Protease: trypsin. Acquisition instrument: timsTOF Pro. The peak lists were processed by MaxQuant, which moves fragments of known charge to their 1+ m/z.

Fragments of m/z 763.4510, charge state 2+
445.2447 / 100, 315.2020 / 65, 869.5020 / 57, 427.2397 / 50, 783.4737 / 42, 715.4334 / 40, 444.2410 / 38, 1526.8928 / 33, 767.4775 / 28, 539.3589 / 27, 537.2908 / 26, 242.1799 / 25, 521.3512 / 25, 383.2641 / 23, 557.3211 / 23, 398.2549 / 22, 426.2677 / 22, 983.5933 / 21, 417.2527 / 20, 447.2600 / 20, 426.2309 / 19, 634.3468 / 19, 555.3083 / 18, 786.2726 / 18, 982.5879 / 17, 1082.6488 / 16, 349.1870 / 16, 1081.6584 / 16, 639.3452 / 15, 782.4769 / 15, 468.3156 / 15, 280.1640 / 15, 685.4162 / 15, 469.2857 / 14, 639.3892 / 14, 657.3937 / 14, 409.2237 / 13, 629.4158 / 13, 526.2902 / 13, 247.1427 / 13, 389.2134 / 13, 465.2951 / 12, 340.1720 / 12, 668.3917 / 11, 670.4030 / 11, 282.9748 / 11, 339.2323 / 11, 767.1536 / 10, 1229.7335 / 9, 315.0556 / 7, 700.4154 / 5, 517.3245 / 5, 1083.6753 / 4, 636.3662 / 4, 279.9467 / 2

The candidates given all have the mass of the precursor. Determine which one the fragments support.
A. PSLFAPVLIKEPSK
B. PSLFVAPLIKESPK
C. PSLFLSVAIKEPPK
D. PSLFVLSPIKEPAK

Selected: D, PSLFVLSPIKEPAK.

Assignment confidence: confident, 99%
Fragment ions: {"445.2447": "b4", "315.2020": "y3", "869.5020": "y8", "427.2397": "b4-H2O", "444.2410": "y4", "426.2677": "SPIK internal", "983.5933": "y9 isotope", "447.2600": "SLFV internal", "426.2309": "y4-H2O", "555.3083": "y5-NH3", "982.5879": "y9", "1082.6488": "b10", "1081.6584": "y10", "782.4769": "y7", "280.1640": "b3-H2O", "685.4162": "y6", "639.3892": "b6-H2O", "657.3937": "b6", "526.2902": "b5-H2O", "247.1427": "FV internal", "668.3917": "y6-NH3", "636.3662": "PIKEPA internal"}